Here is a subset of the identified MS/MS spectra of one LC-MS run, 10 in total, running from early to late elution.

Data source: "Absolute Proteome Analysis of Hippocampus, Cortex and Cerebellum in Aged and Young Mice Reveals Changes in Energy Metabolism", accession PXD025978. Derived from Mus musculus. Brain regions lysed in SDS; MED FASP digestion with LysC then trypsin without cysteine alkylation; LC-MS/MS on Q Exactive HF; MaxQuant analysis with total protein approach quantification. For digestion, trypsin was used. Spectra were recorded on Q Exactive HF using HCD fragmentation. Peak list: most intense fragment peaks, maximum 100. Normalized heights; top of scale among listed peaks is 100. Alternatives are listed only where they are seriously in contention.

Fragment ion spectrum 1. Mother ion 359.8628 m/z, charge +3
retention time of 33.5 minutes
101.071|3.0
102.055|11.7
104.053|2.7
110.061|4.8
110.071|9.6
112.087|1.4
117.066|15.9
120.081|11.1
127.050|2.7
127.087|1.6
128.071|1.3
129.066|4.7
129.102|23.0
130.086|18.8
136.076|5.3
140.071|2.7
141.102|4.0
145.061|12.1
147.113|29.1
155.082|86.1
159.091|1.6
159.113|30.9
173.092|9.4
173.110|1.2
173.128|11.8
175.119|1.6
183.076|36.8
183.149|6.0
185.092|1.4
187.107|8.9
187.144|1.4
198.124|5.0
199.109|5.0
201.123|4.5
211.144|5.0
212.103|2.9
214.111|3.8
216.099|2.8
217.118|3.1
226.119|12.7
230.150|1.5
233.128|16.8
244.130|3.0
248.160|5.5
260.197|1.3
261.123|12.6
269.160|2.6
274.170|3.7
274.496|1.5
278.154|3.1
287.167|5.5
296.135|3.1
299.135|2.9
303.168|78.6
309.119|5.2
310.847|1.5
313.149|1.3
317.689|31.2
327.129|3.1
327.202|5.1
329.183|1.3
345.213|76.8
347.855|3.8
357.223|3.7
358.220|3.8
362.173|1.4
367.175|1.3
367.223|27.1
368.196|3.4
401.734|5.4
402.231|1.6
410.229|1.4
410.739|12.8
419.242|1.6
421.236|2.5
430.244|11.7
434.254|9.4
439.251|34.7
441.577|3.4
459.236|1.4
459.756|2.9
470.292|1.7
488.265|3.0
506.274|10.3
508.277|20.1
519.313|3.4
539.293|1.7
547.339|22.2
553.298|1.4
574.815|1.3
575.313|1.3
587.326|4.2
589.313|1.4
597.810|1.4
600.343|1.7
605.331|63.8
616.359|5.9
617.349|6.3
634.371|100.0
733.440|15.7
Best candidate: EAGSVSLRMK - 0.99
Modifications: none; Formula: C44H80N14O15S; Calculated monoisotopic mass: 1076.5648 Da; Share of listed intensity explained: 42%; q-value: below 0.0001; Protein match: Spectrin alpha chain, non-erythrocytic 1 (Sptan1, P16546)
Peak annotations: y5 634.371, b2-H2O 183.076, y8 2+ 439.251, y5 2+ 317.689, y1 147.113, y6 2+ 367.223, y1-H2O 129.102, y4 547.339, y1-NH3 130.086, y6 733.440, y7 2+ 410.739, internal-GSV-H2O 226.119, y8-H2O 2+ 430.244, a1 102.055, a2 173.092, y3 434.254, y5-NH3 617.349, y5-H2O 616.359, y7-H2O 2+ 401.734, y6-H2O 2+ 358.220, y4 2+ 274.170, internal-SLR 357.223, b4-H2O 327.129, y2 278.154, internal-SLRM 488.265, internal-GSV 244.130, internal-AGS 216.099, imm(M) 104.053, prec 2+ 539.293, imm(R-NH3) 112.087

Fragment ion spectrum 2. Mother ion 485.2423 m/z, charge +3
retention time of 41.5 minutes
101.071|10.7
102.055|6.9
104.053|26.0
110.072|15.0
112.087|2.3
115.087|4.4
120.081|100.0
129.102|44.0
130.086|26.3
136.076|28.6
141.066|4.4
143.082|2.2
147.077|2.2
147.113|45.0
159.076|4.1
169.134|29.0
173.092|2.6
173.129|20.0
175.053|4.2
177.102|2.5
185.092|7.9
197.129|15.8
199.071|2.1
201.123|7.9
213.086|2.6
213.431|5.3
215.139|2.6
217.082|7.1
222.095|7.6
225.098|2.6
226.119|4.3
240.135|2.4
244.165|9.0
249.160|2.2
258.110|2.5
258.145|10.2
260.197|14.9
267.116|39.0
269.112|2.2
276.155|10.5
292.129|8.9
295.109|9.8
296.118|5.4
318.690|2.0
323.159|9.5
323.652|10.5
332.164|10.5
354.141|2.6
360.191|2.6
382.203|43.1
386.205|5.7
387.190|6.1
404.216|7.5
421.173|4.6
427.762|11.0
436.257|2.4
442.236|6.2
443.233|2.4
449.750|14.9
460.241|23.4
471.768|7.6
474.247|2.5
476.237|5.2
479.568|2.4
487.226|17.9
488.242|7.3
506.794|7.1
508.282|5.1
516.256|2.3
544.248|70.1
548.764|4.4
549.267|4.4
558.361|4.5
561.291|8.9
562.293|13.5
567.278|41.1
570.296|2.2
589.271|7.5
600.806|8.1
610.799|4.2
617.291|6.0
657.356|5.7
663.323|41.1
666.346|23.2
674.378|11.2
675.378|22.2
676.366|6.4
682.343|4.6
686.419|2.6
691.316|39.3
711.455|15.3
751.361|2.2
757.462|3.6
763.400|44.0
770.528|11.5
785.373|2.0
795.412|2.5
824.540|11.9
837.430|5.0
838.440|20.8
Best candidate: GRASDGFPVYQEK - 0.99
Modifications: none; Formula: C64H96N18O21; Calculated monoisotopic mass: 1452.6997 Da; Share of listed intensity explained: 58%; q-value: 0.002; Protein match: Ankyrin repeat and MYND domain-containing protein 2 (Ankmy2, Q3TPE9)
Peak annotations: imm(F) 120.081, b6 544.248, y1 147.113, y1-H2O 129.102, y6 763.400, y6 2+ 382.203, y4 567.278, a7 663.323, b7 691.316, internal-PV-CO 169.134, imm(Y) 136.076, y1-NH3 130.086, y5 666.346, b5 487.226, internal-PV 197.129, imm(Q) 101.071, y2 276.155, y2-H2O 258.145, internal-YQ 292.129, y3 404.216, imm(E) 102.055, y3-NH3 387.190, internal-PVYQE 617.291, y3-H2O 386.205, internal-YQE 421.173, internal-AS-H2O 141.066, y4-H2O 549.267, internal-AS 159.076, internal-PVY 360.191, internal-QE 258.110, prec-NH3 3+ 479.568, a6 516.256, imm(R-NH3) 112.087

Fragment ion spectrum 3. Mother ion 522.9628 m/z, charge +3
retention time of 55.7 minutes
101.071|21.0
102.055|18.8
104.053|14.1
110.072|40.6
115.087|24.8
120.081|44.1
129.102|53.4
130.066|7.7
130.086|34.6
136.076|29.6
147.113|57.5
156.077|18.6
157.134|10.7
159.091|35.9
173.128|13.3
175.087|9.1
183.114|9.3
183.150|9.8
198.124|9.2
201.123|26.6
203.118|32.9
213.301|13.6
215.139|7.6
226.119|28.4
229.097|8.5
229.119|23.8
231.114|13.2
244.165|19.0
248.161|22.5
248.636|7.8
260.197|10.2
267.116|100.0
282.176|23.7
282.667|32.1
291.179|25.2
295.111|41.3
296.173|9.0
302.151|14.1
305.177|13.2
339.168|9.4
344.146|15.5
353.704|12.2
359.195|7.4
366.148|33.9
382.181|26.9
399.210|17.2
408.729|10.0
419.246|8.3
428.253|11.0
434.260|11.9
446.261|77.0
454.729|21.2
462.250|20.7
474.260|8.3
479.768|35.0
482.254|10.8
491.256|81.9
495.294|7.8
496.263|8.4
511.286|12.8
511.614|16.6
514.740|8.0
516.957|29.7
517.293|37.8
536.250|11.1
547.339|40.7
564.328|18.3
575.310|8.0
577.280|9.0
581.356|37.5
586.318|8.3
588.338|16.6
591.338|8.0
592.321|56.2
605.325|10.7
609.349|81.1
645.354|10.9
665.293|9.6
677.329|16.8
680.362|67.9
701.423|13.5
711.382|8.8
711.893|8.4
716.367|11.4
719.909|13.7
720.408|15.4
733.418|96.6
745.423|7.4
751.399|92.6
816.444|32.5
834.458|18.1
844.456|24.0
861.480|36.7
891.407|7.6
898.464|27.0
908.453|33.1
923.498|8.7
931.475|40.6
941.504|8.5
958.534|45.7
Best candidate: QNRPIPQWIRMK - 0.99
Modifications: none; Formula: C70H115N23O16S; Calculated monoisotopic mass: 1565.8613 Da; Share of listed intensity explained: 39%; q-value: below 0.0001; Protein match: Large ribosomal subunit protein eL39 (Rpl39, P62892)
Peak annotations: y5 733.418, b5 609.349, y1 147.113, b5-NH3 592.321, y1-H2O 129.102, y7 958.534, y4 547.339, prec-H2O 3+ iso1 517.293, a5 581.356, y6 861.480, imm(W) 159.091, y7 2+ 479.768, y1-NH3 130.086, b7-H2O 816.444, prec-H2O 3+ 516.957, b3-NH3 382.181, y6-NH3 844.456, a1 101.071, b7 834.458, b3 399.210, y11 2+ iso1 720.408, imm(M) 104.053, y11 2+ 719.909, b5 2+ 305.177, b6 2+ 353.704, y3 434.260, b7-H2O 2+ 408.729, b5-H2O 2+ 296.173, y7-NH3 941.504, b4 496.263, b5-H2O 591.338, b4 2+ 248.636
Another precursor seems to contribute: M(+15.99)FASFPTTK, 2+, precursor 523.25. Ions: y2 248.161, b2 295.111, b3 366.148, y4 446.261, y6 680.362, y7 751.399, y8 898.464

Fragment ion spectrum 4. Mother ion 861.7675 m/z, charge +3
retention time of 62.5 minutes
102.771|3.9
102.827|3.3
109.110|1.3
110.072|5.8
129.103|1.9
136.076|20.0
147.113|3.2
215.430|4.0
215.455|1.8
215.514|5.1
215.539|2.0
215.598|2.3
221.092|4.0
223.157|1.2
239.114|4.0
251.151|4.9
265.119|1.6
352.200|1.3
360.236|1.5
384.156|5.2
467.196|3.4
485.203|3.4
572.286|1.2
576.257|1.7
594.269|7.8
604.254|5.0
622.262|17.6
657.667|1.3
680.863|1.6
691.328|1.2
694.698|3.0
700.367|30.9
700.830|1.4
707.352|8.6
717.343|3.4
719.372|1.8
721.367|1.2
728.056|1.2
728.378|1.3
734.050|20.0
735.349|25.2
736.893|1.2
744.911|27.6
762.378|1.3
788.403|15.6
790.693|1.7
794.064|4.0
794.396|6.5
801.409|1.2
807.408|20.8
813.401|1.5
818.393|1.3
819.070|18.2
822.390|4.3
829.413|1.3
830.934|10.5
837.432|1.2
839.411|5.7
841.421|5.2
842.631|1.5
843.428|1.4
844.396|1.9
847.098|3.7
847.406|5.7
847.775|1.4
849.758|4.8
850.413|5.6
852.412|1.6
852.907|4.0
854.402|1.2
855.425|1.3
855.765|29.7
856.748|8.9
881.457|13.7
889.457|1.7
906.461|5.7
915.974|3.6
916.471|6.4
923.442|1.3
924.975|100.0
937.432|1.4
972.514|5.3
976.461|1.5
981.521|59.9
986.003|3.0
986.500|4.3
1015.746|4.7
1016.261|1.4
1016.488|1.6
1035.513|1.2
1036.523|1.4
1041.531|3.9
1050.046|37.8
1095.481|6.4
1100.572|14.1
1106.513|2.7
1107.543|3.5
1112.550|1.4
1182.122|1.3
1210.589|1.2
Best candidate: YGYTHLSTGDLLRAEVSSGSERGK - 0.99
Modifications: none; Formula: C110H175N33O39; Calculated monoisotopic mass: 2582.2725 Da; Share of listed intensity explained: 74%; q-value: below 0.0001; Protein match: Adenylate kinase isoenzyme 1 (Ak1, Q9R0Y5)
Peak annotations: y18 2+ 924.975, y19 2+ 981.521, y20 2+ 1050.046, prec-H2O 3+ 855.765, y14 2+ 744.911, b6 735.349, y8 807.408, y21 3+ 734.050, imm(Y) 136.076, b5 622.262, y22 3+ 788.403, y21 2+ 1100.572, y17 2+ 881.457, y16 2+ 830.934, a6 707.352, a5 594.269, y18-NH3 2+ 916.471, b10 1095.481, imm(H) 110.072, y9 906.461, b15 2+ 839.411, y19-H2O 2+ 972.514, b3 384.156, b5-H2O 604.254, internal-HL 251.151, b7 822.390, internal-TH 239.114, b2 221.092, y20-NH3 2+ 1041.531, y18-H2O 2+ 915.974, b4 485.203, b6-H2O 717.343, b4-H2O 467.196, y1 147.113, y1-H2O 129.103, internal-YT 265.119, y3 360.236, b21 2+ 1112.550, y10 iso1 1036.523, y22 2+ 1182.122, b8 923.442, internal-THL 352.200, y10 1035.513, internal-HL-CO 223.157

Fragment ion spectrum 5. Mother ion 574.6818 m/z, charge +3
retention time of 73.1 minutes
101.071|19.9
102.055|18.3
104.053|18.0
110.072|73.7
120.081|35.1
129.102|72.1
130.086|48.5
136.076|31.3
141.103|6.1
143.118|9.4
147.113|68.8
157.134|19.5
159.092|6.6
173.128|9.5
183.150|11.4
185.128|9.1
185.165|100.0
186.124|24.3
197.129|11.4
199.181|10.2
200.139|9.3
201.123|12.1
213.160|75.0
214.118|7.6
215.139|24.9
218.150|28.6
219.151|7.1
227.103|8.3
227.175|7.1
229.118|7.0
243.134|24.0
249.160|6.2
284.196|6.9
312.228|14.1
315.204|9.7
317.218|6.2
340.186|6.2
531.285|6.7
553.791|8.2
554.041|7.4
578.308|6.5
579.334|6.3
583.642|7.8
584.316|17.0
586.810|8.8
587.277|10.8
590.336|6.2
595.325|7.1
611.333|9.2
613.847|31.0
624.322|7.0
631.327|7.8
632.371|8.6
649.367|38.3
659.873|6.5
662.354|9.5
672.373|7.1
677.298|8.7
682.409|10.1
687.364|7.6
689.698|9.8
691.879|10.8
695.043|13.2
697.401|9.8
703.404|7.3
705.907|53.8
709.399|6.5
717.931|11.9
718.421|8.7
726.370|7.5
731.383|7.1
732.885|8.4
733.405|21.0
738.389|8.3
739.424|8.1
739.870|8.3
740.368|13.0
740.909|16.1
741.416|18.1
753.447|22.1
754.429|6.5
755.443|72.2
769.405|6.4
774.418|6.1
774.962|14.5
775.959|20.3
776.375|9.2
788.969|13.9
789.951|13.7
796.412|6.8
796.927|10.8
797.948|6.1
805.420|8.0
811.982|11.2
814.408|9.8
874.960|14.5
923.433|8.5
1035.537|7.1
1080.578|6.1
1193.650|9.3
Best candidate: VLVLAPTRELANQVAK - 0.99
Modifications: none; Formula: C77H136N22O22; Calculated monoisotopic mass: 1721.0200 Da; Share of listed intensity explained: 43%; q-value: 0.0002; Protein match: ATP-dependent RNA helicase DDX50 (Ddx50, Q99MJ9)
Peak annotations: a2 185.165, b2 213.160, y14 2+ 755.443, y1-H2O 129.102, y1 147.113, y13 2+ 705.907, y1-NH3 130.086, y12 2+ 649.367, y11 2+ 613.847, y2 218.150, imm(Q) 101.071, imm(E) 102.055, b3 312.228, y2-NH3 201.123, y15 2+ 811.982, y13-NH3 2+ 697.401, y2-H2O 200.139, y2 iso1 219.151, internal-VLA 284.196, y3 317.218

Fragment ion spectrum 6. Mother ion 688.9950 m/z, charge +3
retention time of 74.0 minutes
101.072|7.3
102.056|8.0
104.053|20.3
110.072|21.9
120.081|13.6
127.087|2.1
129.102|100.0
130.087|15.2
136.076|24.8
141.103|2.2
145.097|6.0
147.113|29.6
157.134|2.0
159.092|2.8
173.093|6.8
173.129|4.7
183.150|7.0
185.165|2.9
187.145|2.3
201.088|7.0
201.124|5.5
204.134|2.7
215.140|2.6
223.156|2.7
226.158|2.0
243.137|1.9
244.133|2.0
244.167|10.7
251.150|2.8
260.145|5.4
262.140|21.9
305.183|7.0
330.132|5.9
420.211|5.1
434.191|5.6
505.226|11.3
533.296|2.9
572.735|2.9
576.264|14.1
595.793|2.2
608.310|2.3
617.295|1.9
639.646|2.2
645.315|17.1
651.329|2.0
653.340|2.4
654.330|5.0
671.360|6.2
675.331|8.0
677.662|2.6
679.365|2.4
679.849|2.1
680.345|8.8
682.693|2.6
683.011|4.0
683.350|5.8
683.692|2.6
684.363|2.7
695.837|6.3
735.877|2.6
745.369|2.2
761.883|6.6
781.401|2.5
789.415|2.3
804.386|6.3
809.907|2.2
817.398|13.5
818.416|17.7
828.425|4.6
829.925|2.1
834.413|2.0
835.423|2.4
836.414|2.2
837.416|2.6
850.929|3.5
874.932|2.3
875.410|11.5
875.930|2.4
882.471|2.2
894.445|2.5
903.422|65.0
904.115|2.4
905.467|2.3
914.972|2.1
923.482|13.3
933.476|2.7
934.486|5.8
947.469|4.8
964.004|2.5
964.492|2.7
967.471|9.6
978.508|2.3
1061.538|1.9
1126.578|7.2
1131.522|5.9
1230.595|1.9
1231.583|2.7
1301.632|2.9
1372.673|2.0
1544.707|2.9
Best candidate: MKGDYYRYLAEVAAGDDK - 0.99
Modifications: none; Formula: C91H137N23O30S; Calculated monoisotopic mass: 2063.9622 Da; Share of listed intensity explained: 58%; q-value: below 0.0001; Protein match: 14-3-3 protein zeta/delta (Ywhaz, P63101)
Peak annotations: y1-H2O 129.102, y16 2+ 903.422, y1 147.113, imm(Y) 136.076, y2 262.140, imm(M) 104.053, y17 3+ 645.315, y1-NH3 130.087, y6 576.264, y14 2+ 817.398, y9 875.410, y5 505.226, y17 2+ 967.471, y7 675.331, imm(E) 102.056, internal-AE 201.088, internal-AE-CO 173.093, b11 2+ 695.837, y8 804.386, y4 434.191, b2 260.145, y12 2+ 654.330, y13 2+ 735.877, b12 2+ 745.369, b9 2+ 595.793, y2-H2O 244.133

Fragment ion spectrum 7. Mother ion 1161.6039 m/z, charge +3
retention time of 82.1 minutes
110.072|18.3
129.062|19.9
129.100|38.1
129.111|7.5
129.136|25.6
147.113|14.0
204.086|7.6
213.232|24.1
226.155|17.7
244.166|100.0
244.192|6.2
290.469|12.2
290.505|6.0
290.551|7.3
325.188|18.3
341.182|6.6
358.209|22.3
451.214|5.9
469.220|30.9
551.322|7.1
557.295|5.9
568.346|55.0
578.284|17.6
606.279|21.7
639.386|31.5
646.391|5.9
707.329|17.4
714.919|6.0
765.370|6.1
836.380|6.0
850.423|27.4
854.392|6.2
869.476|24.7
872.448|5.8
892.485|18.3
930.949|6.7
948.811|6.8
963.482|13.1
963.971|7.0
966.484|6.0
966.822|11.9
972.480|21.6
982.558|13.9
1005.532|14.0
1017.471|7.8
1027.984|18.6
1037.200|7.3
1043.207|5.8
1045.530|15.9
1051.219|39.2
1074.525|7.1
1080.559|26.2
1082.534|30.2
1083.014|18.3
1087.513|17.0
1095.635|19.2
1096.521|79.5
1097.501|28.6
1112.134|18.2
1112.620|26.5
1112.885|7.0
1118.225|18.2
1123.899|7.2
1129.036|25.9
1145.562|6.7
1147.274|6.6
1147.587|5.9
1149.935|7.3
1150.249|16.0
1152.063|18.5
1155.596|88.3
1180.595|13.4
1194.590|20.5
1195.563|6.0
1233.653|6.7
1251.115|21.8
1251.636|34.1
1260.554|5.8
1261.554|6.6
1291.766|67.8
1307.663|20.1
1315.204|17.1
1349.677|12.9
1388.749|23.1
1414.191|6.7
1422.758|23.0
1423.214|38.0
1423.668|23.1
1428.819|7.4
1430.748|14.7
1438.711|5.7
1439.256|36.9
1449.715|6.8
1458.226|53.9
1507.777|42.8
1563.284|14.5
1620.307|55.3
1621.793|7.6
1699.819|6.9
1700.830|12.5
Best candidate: IWHHTFYNELRVAPEEHPMLLTEAPLNPK - 0.90
Modifications: none; Formula: C161H240N42O43S; Calculated monoisotopic mass: 3481.7605 Da; Share of listed intensity explained: 36%; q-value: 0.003; Protein match: Actin, cytoplasmic 1 (Actb, Q3UBP6)
Peak annotations: y2 244.166, prec-H2O 3+ 1155.596, b27 2+ 1620.307, y5 568.346, b24 2+ 1458.226, y6 639.386, b18 2+ 1129.036, y8 869.476, y3 358.209, b20 2+ 1251.115, b9-NH3 2+ 606.279, b19 2+ 1194.590, b21 2+ 1307.663, y10 1095.635, imm(H) 110.072, internal-PLN 325.188, y2-H2O 226.155, b26 2+ 1563.284, y1 147.113, y9 982.558, b22-NH3 2+ 1349.677, y28 3+ 1123.899, y5-NH3 551.322, b24-NH3 2+ 1449.715, b23-NH3 2+ 1414.191, y3-NH3 341.182

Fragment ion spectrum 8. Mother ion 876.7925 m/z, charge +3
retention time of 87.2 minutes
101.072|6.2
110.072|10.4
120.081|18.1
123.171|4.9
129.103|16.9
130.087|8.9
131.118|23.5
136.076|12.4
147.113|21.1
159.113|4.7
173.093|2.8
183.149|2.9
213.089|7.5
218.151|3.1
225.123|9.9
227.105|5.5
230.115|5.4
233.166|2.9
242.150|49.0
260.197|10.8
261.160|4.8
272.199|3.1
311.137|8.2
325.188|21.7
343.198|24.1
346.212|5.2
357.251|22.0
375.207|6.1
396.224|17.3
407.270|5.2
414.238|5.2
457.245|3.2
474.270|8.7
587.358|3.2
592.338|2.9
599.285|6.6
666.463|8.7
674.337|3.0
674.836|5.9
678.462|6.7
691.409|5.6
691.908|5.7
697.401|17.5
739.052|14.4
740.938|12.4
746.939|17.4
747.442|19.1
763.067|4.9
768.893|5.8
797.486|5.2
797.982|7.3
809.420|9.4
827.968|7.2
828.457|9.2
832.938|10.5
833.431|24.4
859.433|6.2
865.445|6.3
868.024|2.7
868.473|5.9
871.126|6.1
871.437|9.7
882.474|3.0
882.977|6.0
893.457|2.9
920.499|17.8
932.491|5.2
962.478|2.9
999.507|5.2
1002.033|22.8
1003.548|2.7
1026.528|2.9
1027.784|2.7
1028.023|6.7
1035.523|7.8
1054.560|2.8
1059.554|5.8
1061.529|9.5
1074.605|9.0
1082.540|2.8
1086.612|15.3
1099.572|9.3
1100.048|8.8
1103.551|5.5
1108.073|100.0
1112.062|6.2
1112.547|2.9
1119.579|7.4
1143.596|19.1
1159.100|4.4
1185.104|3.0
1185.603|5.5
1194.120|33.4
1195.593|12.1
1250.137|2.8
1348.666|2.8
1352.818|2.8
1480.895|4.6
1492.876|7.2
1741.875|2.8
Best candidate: LQTAPDYGQGMNPISRLAQIQQAK - 0.99
Modifications: none; Formula: C113H186N34O36S; Calculated monoisotopic mass: 2627.3490 Da; Share of listed intensity explained: 48%; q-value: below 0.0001; Protein match: Double-stranded RNA-binding protein Staufen homolog 1 (Stau1, Q3UKX3)
Peak annotations: y20 2+ 1108.073, b2 242.150, y22 2+ 1194.120, b3 343.198, y18 2+ 1002.033, b3-H2O 325.188, y1 147.113, y21 2+ 1143.596, y17 2+ 920.499, b4-H2O 396.224, y1-H2O 129.103, imm(Y) 136.076, b2-NH3 225.123, y20-NH3 2+ 1099.572, y1-NH3 130.087, y4 474.270, internal-PD 213.089, y15 2+ 827.968, imm(Q) 101.072, prec-NH3 3+ 871.126, y16-H2O 2+ 882.977, y19 2+ 1059.554, y22-NH3 2+ 1185.603, internal-QT 230.115, b4 414.238, y3 346.212, y4-NH3 457.245, y5 587.358, y2 218.151, y22-H2O 2+ 1185.104, y12 1352.818, internal-TA 173.093

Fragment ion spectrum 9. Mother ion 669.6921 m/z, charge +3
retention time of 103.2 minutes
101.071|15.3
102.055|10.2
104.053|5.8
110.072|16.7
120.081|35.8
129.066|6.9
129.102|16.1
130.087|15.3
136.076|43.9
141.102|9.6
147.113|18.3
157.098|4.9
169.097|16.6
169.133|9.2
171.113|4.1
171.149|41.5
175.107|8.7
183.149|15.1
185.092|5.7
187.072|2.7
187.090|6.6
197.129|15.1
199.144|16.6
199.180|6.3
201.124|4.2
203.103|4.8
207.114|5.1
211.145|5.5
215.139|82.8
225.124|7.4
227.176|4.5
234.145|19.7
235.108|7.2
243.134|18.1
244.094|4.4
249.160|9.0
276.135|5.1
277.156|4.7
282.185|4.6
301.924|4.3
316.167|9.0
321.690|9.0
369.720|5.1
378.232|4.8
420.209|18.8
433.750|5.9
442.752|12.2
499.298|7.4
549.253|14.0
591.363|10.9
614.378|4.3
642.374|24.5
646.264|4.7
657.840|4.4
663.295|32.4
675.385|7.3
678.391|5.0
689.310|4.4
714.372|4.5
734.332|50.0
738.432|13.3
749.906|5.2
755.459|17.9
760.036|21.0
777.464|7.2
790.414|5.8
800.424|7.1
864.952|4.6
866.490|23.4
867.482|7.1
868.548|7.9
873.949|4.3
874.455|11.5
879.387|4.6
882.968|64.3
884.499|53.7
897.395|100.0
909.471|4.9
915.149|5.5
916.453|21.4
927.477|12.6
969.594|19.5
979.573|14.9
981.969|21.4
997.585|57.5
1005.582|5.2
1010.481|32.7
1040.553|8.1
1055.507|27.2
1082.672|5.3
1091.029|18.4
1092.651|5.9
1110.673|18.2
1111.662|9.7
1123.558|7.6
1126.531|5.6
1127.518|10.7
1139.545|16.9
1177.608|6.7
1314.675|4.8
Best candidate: EIPRIFQILYANEGESK - 0.99
Modifications: none; Formula: C91H143N23O28; Calculated monoisotopic mass: 2006.0473 Da; Share of listed intensity explained: 67%; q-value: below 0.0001; Protein match: Rho-associated protein kinase 2 (Rock2, P70336)
Peak annotations: y8 897.395, a2 215.139, y15 2+ 882.968, b8 997.585, b7 884.499, y7 734.332, imm(Y) 136.076, imm(F) 120.081, y9 1010.481, y6 663.295, internal-PRIFQ 642.374, b7-H2O 866.490, y2 234.145, a8 969.594, y4 420.209, y1 147.113, b9 1110.673, b2 243.134, internal-PRIFQI 755.459, y1-H2O 129.102, y1-NH3 130.087, imm(Q) 101.071, internal-IP-CO 183.149, b8-H2O 979.573, y5 549.253, b6-H2O 738.432, b7 2+ 442.752, y15-NH3 2+ 874.455, b5-H2O 591.363, a1 102.055, internal-LY-CO 249.160, y10 1123.558, b8 2+ 499.298, b2-H2O 225.124, internal-YA 235.108, internal-IL-CO 199.180, b9-H2O 1092.651, b7-H2O 2+ 433.750, internal-IP 211.145, a9 1082.672, internal-YA-CO 207.114, b6-H2O 2+ 369.720, internal-FQ 276.135, y6-NH3 646.264, internal-LY 277.156, y8-H2O 879.387, internal-IL 227.176, internal-NE 244.094, internal-EG 187.072

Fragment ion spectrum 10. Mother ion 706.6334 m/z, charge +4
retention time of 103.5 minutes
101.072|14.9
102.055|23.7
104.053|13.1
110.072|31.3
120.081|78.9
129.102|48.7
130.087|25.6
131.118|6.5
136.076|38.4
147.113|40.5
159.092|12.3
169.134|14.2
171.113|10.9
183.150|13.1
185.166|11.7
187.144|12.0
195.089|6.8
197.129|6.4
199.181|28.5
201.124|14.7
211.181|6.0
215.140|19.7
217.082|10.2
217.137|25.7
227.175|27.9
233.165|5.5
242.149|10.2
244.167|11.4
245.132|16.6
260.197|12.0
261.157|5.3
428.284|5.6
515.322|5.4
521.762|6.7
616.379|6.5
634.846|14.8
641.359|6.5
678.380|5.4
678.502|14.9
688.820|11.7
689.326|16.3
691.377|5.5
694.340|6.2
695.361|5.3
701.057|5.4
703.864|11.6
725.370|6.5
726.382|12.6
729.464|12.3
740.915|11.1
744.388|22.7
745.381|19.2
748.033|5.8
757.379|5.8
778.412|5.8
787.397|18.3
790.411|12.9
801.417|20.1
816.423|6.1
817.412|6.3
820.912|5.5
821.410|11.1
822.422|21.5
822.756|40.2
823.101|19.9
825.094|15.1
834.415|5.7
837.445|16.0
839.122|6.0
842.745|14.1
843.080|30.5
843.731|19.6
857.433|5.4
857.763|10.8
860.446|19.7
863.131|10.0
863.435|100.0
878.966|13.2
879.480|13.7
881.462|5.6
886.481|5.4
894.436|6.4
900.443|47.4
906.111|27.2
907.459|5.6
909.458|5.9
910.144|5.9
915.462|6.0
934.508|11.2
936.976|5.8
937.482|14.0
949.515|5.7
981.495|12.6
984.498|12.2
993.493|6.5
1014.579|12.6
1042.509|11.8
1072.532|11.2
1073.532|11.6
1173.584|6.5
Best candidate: LIIVEGCQRQGAIVAVTGDGVNDSPALK - 0.90
Modifications: none; Formula: C121H207N35O40S; Calculated monoisotopic mass: 2822.4960 Da; Share of listed intensity explained: 22%; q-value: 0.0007
Peak annotations: y1-H2O 129.102, y1 147.113, a2 199.181, b2 227.175, y1-NH3 130.087, imm(E) 102.055, y7 744.388, imm(Q) 101.072, b12 2+ 634.846, y7-H2O 726.382, y2 260.197, y11 iso1 1073.532, y11 1072.532, b14 2+ 740.915, y12 1173.584, y16 2+ 778.412, y4 428.284, b13 2+ 691.377, y5 515.322